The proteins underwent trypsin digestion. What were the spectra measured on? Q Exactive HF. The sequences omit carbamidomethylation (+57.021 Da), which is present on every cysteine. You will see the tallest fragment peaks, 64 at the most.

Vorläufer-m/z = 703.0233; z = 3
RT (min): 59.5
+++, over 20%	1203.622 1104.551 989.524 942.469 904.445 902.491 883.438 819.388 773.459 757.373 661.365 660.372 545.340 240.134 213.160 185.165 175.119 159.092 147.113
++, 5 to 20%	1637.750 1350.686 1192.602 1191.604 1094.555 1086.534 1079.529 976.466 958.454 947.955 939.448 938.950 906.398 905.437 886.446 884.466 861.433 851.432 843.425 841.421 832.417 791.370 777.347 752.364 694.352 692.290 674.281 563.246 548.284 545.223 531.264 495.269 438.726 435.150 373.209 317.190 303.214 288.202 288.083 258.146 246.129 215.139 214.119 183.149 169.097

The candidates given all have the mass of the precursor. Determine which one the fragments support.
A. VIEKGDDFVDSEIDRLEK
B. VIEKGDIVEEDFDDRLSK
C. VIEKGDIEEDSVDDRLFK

Candidate A: VIEKGDDFVDSEIDRLEK.

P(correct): 99%
Peak identities: {"147.113": "y(1)", "185.165": "a(2)", "213.160": "b(2)", "258.146": "y(2)-18", "288.083": "internal GDD", "435.150": "internal GDDF", "495.269": "y(8)^2+", "545.340": "y(4)", "660.372": "y(5)", "757.373": "b(7)", "773.459": "y(6)", "819.388": "y(14)^2+", "883.438": "y(15)^2+", "886.446": "b(8)-18", "902.491": "y(7)", "904.445": "b(8)", "938.950": "y(16)-18^2+", "939.448": "y(16)-17^2+", "947.955": "y(16)^2+", "989.524": "y(8)", "1086.534": "y(9)-18", "1104.551": "y(9)", "1203.622": "y(10)", "1350.686": "y(11)", "1637.750": "y(14)"}